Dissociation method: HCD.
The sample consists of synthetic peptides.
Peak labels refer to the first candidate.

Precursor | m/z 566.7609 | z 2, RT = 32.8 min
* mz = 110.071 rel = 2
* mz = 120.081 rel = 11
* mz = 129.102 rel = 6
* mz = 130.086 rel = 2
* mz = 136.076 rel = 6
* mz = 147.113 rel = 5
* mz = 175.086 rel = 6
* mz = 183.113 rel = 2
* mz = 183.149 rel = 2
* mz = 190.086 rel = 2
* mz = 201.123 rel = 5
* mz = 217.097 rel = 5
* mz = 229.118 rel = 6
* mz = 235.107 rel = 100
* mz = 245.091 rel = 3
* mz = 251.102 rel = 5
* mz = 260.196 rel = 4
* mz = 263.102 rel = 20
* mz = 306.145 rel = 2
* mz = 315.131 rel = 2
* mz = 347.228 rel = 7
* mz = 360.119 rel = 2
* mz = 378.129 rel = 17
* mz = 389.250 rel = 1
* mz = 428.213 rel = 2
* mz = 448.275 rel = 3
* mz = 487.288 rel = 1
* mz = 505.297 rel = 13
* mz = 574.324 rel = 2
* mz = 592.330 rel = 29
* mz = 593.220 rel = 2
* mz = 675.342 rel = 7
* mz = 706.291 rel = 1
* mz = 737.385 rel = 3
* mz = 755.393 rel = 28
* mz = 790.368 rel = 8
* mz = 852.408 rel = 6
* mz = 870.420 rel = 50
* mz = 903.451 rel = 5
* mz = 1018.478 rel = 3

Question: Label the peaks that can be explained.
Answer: 147.113 y(1); 260.196 y(2); 347.228 y(3); 448.275 y(4); 505.297 y(5); 592.330 y(6); 755.393 y(7); 870.420 y(8); 263.102 b(2); 378.129 b(3); 129.102 y(1)-18; 130.086 y(1)-17; 487.288 y(5)-18; 574.324 y(6)-18; 737.385 y(7)-18; 852.408 y(8)-18; 245.091 b(2)-18; 360.119 b(3)-18; 235.107 a(2); 183.113 internal-SL-18; 201.123 internal-SL; 251.102 internal-YS; 120.081 imm F; 136.076 imm Y

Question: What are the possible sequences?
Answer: DFDYSGTSLK
Estimated probability: 99%
Other candidates: none found

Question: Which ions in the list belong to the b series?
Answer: b2 and b3.

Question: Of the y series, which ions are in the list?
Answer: y1, y2, y3, y4, y5, y6, y7 and y8.

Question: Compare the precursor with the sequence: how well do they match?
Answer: m/z (calc) = 566.7615; error = -1.0 ppm.

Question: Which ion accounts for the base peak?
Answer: At m/z 235.107 the ion is a(2), which denotes the first 2 residues (DF), charge 1+, minus CO.